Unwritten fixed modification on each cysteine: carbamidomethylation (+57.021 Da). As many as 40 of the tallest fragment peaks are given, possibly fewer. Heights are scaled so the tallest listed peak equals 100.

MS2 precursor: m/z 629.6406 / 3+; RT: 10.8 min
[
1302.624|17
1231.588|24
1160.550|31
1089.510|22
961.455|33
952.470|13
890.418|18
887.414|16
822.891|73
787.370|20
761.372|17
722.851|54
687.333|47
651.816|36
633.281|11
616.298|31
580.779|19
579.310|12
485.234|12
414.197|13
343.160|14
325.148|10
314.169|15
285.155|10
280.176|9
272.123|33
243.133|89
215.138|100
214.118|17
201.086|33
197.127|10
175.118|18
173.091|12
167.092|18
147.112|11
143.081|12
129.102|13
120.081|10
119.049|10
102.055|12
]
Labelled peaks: {"175.118": "y1 +R", "633.281": "y5", "761.372": "y6 +K", "890.418": "y7 +E", "961.455": "y8 +A", "1089.510": "y9 +Q", "1160.550": "y10 +A", "580.779": "y10++", "1231.588": "y11 +A", "616.298": "y11++", "1302.624": "y12 +A", "651.816": "y12++", "687.333": "y13++ +A", "722.851": "y14++ +A", "787.370": "y15++ +E", "822.891": "y16++ +A", "887.414": "y17++ +E", "243.133": "b2 +LE", "314.169": "b3 +A", "215.138": "a2", "143.081": "int(AA)", "173.091": "int(EA-CO)", "201.086": "int(EA)", "214.118": "int(AAA)", "272.123": "int(AEA)", "285.155": "int(AAAA)", "343.160": "int(AEAA)", "102.055": "imm E"}
Candidate: LEAEAAAAAQAEKEEAER
Chance of being right: 99%
Mass error: -0.9 ppm | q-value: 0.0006 | Source protein: Uncharacterized abhydrolase domain-containing protein DDB_G0269086 (DDB_G0269086, Q55EQ3) | Measured neutral mass: 1885.900 Da | Stretches of unproven order: E14-E17

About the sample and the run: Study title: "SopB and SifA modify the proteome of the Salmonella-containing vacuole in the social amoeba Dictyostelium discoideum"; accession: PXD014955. Organisms in this study: Dictyostelium discoideum and Salmonella enterica subsp. enterica serovar Typhimurium str. 14028S. The sample: fraction: gel slice 2. Proteolysis: trypsin. These are HCD spectra acquired on Q Exactive.